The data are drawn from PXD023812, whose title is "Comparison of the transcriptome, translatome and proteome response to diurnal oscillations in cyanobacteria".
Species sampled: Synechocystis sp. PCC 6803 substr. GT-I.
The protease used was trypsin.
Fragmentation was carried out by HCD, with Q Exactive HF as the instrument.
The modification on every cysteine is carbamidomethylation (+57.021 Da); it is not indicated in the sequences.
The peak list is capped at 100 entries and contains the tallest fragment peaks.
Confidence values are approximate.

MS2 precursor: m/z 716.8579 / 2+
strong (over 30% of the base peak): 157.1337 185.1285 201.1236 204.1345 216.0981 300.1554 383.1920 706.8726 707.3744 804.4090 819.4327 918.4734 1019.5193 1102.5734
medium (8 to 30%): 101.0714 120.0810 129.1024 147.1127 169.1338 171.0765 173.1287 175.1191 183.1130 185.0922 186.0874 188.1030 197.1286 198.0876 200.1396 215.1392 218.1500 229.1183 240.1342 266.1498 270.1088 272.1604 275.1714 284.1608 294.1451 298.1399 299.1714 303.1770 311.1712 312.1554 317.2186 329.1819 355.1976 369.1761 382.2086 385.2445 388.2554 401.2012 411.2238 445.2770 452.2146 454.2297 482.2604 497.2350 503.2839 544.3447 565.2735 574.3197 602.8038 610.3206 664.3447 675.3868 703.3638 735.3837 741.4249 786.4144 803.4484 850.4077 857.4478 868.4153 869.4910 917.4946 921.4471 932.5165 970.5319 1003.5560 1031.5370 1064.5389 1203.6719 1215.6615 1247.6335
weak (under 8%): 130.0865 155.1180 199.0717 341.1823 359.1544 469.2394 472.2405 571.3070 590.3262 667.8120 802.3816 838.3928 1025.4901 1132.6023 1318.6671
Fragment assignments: y1 (175.1191) | a2 (201.1236) | b2 (229.1183) | y5 (565.2735) | y12(2+) (602.8038) | y6 (664.3447) | y7 (735.3837) | y8-CH4SO (786.4144) | y8 (850.4077) | y9-CH4SO (857.4478) | y9 (921.4471)
Hits: {"LDPSVADAVATAM[+15.9949]R": "fairly confident"}
Chemical formula: C59H101N17O22S
Precursor error: -1.1 ppm
Explained intensity: 10%
Precursor neutral mass: 1431.701 Da